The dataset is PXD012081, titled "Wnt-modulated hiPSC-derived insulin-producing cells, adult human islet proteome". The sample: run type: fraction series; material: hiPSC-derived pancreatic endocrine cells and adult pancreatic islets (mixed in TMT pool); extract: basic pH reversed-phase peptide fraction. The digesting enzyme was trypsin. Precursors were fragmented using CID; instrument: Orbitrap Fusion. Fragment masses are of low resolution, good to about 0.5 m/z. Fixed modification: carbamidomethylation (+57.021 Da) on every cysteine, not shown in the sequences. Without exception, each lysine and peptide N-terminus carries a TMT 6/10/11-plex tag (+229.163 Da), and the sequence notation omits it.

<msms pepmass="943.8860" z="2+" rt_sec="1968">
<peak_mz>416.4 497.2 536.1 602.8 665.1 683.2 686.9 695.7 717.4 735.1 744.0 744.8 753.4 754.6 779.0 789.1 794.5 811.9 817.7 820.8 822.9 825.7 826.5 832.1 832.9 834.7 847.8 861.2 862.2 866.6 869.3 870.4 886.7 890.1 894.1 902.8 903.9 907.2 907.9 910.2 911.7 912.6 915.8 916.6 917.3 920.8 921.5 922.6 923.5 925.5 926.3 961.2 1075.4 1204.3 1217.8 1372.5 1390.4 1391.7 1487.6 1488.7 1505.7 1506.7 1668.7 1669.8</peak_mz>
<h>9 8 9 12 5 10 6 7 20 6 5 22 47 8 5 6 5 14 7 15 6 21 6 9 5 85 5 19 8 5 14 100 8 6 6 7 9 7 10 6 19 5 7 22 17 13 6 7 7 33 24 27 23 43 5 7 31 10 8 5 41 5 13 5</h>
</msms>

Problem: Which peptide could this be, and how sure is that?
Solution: SVDGEDENEGEDYAE (very high, 99%)

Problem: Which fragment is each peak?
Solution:
b9 1204.3
b12 1505.7
b11 1390.4
b7 961.2
b8 1075.4
b5 717.4
y7 811.9
b13 1668.7
y6 683.2
b6 832.1
b2 416.4
b12-H2O 1487.6
y4 497.2
b11-H2O 1372.5
b13 isotope 1669.8
b12-H2O isotope 1488.7
y6-H2O 665.1
b12 isotope 1506.7

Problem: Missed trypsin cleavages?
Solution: No missed cleavages.

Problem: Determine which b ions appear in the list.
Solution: b2, b5, b6, b7, b8, b9, b11, b12 and b13.

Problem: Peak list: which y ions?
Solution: y4, y6 and y7.

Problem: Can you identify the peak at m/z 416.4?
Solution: What appears at m/z 416.4 is b2, namely the first 2 residues (SV), charge 1+.